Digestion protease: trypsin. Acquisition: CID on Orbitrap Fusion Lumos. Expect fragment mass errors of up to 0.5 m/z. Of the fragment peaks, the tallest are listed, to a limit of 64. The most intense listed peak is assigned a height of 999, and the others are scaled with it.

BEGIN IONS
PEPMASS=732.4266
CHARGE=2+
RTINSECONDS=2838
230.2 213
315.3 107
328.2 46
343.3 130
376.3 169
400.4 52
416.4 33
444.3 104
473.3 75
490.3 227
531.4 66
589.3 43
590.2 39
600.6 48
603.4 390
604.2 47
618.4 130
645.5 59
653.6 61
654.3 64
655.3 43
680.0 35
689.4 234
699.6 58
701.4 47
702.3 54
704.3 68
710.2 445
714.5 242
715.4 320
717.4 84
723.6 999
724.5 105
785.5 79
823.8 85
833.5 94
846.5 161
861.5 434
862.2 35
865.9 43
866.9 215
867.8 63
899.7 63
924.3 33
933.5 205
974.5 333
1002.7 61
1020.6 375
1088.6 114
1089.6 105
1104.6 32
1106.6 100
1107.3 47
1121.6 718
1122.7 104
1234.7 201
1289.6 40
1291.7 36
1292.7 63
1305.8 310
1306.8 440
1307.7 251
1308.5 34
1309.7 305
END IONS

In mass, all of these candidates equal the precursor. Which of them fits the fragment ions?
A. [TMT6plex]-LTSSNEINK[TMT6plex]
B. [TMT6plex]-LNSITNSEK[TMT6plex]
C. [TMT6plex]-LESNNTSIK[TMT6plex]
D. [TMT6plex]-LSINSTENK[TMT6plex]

Chosen: A ([TMT6plex]-LTSSNEINK[TMT6plex]). Matched b and y ions per candidate: 14 for A, 4 for B, 4 for C and 6 for D.

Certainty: confident, 99%
Annotation:
315.3 a_1
343.3 b_1
376.3 y_1
416.4 a_2
444.3 b_2
473.3 y_2-NH3
490.3 y_2
531.4 b_3
603.4 y_3
618.4 b_4
714.5 y_4-H2O or b_5-H2O
715.4 b_5-NH3 or y_4-NH3
723.6 precursor-H2O++
833.5 a_6
846.5 y_5
861.5 b_6
933.5 y_6
974.5 b_7
1020.6 y_7
1088.6 b_8
1104.6 y_8-NH3
1121.6 y_8
1122.7 y_8 13C